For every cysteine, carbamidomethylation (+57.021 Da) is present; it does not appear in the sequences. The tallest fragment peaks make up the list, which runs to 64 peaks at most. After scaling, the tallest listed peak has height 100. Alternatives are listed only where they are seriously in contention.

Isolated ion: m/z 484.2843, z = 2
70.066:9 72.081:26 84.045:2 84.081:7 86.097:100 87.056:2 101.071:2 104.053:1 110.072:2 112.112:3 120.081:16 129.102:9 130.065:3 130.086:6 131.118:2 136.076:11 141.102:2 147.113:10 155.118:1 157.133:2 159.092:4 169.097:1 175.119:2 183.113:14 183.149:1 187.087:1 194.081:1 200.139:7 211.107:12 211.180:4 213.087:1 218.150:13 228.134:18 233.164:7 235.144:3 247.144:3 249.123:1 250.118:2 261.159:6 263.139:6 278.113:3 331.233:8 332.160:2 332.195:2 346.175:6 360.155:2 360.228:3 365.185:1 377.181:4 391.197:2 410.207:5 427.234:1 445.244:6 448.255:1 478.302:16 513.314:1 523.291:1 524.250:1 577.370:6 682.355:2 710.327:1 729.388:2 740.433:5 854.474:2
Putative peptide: LNYVFLAK
Certainty: firm, 99%
Theoretical neutral mass: 966.5539 Da | Mass error: +0.2 ppm | Intensity explained: 78% | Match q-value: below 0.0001 | Protein: Regulator of microtubule dynamics protein 2 (LOC127379365, A0A8C4FA86) | Organism: Dicentrarchus labrax | Residues the ladder does not order: none
Peaks accounted for:
70.066 9 unassigned
72.081 26 imm V
84.045 2 unassigned
84.081 7 imm K-NH3
86.097 100 imm L/I
87.056 2 imm N
101.071 2 unassigned
104.053 1 unassigned
110.072 2 unassigned
112.112 3 unassigned
120.081 16 imm F
129.102 9 y1-H2O
130.065 3 unassigned
130.086 6 y1-NH3
131.118 2 unassigned
136.076 11 imm Y
141.102 2 unassigned
147.113 10 y1
155.118 1 unassigned
157.133 2 unassigned
159.092 4 unassigned
169.097 1 unassigned
175.119 2 unassigned
183.113 14 unassigned
183.149 1 unassigned
187.087 1 unassigned
194.081 1 unassigned
200.139 7 a2
211.107 12 b2-NH3
211.180 4 unassigned
213.087 1 unassigned
218.150 13 y2
228.134 18 b2
233.164 7 int FL-CO
235.144 3 int YV-CO
247.144 3 int VF
249.123 1 unassigned
250.118 2 int NY-CO
261.159 6 int FL
263.139 6 int YV
278.113 3 int NY
331.233 8 y3
332.160 2 unassigned
332.195 2 int FLA
346.175 6 unassigned
360.155 2 unassigned
360.228 3 int VFL
365.185 1 unassigned
377.181 4 int NYV
391.197 2 b3
410.207 5 int YVF
427.234 1 unassigned
445.244 6 unassigned
448.255 1 unassigned
478.302 16 y4
513.314 1 unassigned
523.291 1 int YVFL
524.250 1 int NYVF
577.370 6 y5
682.355 2 unassigned
710.327 1 unassigned
729.388 2 unassigned
740.433 5 y6
854.474 2 y7

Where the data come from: The sample under study is from Dicentrarchus labrax. The digestion used trypsin. Analysis was carried out on Q Exactive.